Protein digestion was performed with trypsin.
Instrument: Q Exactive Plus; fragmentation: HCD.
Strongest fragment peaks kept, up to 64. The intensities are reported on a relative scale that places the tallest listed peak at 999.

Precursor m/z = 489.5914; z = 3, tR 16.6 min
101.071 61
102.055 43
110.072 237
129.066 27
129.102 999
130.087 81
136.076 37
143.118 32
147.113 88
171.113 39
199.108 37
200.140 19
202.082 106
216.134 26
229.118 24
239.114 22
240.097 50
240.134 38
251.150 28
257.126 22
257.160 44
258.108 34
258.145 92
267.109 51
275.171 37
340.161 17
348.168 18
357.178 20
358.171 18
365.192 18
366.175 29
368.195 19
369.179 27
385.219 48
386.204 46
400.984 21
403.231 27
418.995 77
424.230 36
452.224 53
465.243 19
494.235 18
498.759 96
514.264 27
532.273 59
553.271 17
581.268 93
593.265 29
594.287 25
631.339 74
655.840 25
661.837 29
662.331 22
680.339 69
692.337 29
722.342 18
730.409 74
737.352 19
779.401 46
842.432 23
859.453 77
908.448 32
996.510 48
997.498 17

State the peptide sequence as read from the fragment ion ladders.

With a charge of 3+, the precursor at m/z 489.5914 amounts to 1465.752 Da as a neutral molecule.

y ladder (C-terminus first), start = water + proton (19.018):
y1 147.113: +128.095 = K
y2 275.171: +128.058 = Q
y3 403.231: +128.060 = Q
y4 532.273: +129.042 = E
y5 631.339: +99.066 = V
y6 730.409: +99.070 = V
y7 859.453: +129.044 = E
y8 996.510: +137.057 = H
Remaining mass between the last y ion and MH+: 470.25 = a gap that this step does not resolve

b ladder (N-terminus first), start = proton (1.007):
b? 358.171: +357.164 = a gap that this step does not resolve
b? 737.352: +379.181 = a gap that this step does not resolve

From b 358.171, y 996.510 and the neutral mass: 113.09 = L/I

Together the steps give [357.164]LHEVVEQQK, with each open stretch written as its mass. Mass does not tell L from I, so L stands for either.

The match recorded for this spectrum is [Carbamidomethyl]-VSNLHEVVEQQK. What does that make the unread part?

- [Carbamidomethyl]-VSN: calculated 357.165, observed 357.164
Its calculated mass is 1465.753 Da, and the precursor gives 1465.752.

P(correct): 90%
Peak annotations: {"imm. Q": 101.071, "imm. E": 102.055, "imm. H": 110.072, "a1": 129.102, "y1-NH3": 130.087, "y1": 147.113, "int SN": 202.082, "a2": 216.134, "int EV": 229.118, "int HE-CO": 239.114, "int EQ-H2O": 240.097, "int LH": 251.150, "int QQ": 257.126, "y2-H2O": 257.160, "int EQ": 258.108, "y2-NH3": 258.145, "int HE": 267.109, "y2": 275.171, "b3-H2O": 340.161, "int HEV-H2O": 348.168, "int VEQ": 357.178, "b3": 358.171, "int NLH": 365.192, "int HEV": 366.175, "b6++": 369.179, "y3-H2O": 385.219, "y3-NH3": 386.204, "y3": 403.231, "int SNLH": 452.224, "int HEVV": 465.243, "int NLHE": 494.235, "y8++": 498.759, "y4-H2O": 514.264, "y4": 532.273, "y5": 631.339, "y11++": 655.840, "y6": 730.409, "b6": 737.352, "y7-NH3": 842.432, "y7": 859.453, "y8": 996.510}